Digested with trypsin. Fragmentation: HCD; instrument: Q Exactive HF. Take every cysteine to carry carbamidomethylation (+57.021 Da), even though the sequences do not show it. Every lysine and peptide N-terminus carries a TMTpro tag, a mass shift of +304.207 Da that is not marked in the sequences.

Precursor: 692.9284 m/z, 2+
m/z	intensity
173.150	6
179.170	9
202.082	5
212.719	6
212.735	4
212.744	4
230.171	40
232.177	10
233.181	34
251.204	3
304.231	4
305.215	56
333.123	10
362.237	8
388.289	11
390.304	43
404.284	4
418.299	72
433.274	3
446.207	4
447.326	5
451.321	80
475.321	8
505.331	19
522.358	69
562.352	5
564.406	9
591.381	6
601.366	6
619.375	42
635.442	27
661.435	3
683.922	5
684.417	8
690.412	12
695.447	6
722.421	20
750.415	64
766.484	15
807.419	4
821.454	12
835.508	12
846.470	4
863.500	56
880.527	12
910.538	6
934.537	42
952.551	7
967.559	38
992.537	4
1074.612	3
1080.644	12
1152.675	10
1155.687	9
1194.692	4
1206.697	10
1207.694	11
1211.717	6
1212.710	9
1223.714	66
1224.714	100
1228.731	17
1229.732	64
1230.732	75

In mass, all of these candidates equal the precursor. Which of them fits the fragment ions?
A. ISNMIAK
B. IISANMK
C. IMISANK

Candidate A.

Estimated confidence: 0.99
Ions assigned: 451.321 = y1, 418.299 = b1, 522.358 = y2, 750.415 = b4, 305.215 = cleaved tag, 863.500 = b5, 390.304 = a1, 619.375 = b3, 934.537 = b6, 967.559 = y6, 635.442 = y3, 722.421 = a4, 505.331 = b2, 766.484 = y4, 835.508 = a5, 880.527 = y5, 333.123 = internal SNM, 684.417 = prec-NH3^2, 591.381 = a3, 601.366 = b3-H2O, 683.922 = prec-H2O^2, 202.082 = internal SN, 846.470 = b5-NH3, 446.207 = internal SNMI